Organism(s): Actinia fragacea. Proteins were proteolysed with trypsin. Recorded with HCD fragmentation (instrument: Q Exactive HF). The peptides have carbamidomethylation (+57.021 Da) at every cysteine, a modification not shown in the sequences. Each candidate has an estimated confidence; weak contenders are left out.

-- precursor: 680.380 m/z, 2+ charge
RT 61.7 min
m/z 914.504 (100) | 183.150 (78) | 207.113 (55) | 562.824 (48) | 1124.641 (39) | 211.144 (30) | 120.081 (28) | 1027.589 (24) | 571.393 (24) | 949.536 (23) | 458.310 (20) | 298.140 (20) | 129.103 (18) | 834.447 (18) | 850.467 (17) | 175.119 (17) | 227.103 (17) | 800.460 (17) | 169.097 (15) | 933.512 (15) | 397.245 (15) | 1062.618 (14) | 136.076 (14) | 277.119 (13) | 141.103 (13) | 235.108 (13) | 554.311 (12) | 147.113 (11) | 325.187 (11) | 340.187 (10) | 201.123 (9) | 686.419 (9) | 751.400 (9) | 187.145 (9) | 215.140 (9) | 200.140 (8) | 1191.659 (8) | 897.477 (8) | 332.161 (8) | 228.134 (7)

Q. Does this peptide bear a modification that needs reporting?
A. Nope.

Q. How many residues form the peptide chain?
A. 12 amino acid residues.

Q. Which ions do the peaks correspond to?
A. 120.081 -> imm. F; 129.103 -> y1-H2O; 141.103 -> a2; 147.113 -> y1; 169.097 -> b2; 298.140 -> b3; 751.400 -> y6; 850.467 -> y7; 949.536 -> y8; 1062.618 -> y9; 1191.659 -> y10

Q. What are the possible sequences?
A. APEIVVQSLFEK - 98%
Probable co-eluting peptide: SFPINNDIGLLR, 2+, precursor 679.87. Ions: 175.119 -> y1; 235.108 -> b2; 332.161 -> b3; 458.310 -> y4; 571.393 -> y5; 686.419 -> y6; 800.460 -> y7; 914.504 -> y8; 1027.589 -> y9; 1124.641 -> y10